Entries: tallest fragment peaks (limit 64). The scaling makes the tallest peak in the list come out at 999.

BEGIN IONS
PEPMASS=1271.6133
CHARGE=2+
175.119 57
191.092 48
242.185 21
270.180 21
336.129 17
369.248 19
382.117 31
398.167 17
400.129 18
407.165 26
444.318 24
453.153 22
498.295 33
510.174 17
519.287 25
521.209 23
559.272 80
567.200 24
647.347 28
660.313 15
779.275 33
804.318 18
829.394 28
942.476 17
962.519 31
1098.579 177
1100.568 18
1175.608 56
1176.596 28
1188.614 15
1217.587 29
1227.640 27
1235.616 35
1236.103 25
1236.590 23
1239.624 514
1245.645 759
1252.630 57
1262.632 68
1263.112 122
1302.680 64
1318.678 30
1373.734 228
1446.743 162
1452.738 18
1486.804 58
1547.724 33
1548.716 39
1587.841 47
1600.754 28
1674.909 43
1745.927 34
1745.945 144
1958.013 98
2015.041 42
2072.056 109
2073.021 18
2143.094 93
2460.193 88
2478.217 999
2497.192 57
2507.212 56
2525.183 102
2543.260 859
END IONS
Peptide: C(cam)GAQ(-nh3)AGGPDASTIKPGETTIQGSVTR - medium, 70%
Neutral mass: 2541.212 Da
Fragment ions: 175.119 (y1); 519.287 (y5); 647.347 (y6); 962.519 (y9); 1245.645 (y12); 1373.734 (y13); 1486.804 (y14); 1587.841 (y15); 1674.909 (y16); 1745.945 (y17); 1958.013 (y19); 2015.041 (y20); 2072.056 (y21); 2143.094 (y22); 400.129 (b4); 1227.640 (y12-H2O); 382.117 (b4-H2O); 453.153 (b5-H2O); 510.174 (b6-H2O); 567.200 (b7-H2O); 779.275 (b9-H2O); 1262.632 (precursor-H2O++); 1263.112 (precursor-NH3++)

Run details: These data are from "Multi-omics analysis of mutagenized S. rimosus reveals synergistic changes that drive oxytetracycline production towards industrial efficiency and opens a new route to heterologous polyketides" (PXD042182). In terms of species, the sample is from Streptomyces rimosus subsp. rimosus. Recorded for this sample: material: cells. Digestion enzyme: trypsin. Spectra from Q Exactive HF. Multiply charged fragments may be listed at their singly charged m/z, since the data were charge-deconvoluted.